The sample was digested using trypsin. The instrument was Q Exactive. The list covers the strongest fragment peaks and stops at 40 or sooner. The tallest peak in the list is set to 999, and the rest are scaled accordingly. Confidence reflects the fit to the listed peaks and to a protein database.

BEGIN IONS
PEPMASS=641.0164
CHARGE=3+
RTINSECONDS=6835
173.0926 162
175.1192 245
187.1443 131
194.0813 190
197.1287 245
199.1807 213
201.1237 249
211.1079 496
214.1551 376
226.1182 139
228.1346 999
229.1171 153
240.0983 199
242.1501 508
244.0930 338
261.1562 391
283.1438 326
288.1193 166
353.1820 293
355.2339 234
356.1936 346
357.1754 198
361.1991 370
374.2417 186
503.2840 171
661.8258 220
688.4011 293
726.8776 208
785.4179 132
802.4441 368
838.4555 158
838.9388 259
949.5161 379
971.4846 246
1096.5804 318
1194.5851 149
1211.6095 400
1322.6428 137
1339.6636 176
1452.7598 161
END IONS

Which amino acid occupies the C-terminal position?
K, that is, lysine.

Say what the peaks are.
- 261.1562: y2
- 374.2417: y3
- 503.2840: y4
- 688.4011: y6
- 802.4441: y7
- 949.5161: y8
- 1096.5804: y9
- 1211.6095: y10
- 1339.6636: y11
- 1452.7598: y12
- 726.8776: y12++
- 228.1346: b2
- 785.4179: y7-NH3
- 1194.5851: y10-NH3
- 1322.6428: y11-NH3
- 661.8258: y11-NH3++
- 211.1079: b2-NH3
- 214.1551: int(LQ-CO)
- 242.1501: int(LQ)
- 244.0930: int(QD)
- 355.2339: int(LLQ)
- 357.1754: int(LQD)

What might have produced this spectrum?
VQKLLQDFFNGKELNK
Conf.: 0.90

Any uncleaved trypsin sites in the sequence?
After K3 and K12; 2 in total.

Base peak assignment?
m/z 228.1346 is due to b2, that is, the first 2 residues (VQ), charge 1+.

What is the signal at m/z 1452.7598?
The ion y12 gives the peak at m/z 1452.7598; it corresponds to the last 12 residues (LQDFFNGKELNK), charge 1+.

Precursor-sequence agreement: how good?
The m/z should be 641.0229 in theory, so the error is -10.2 ppm.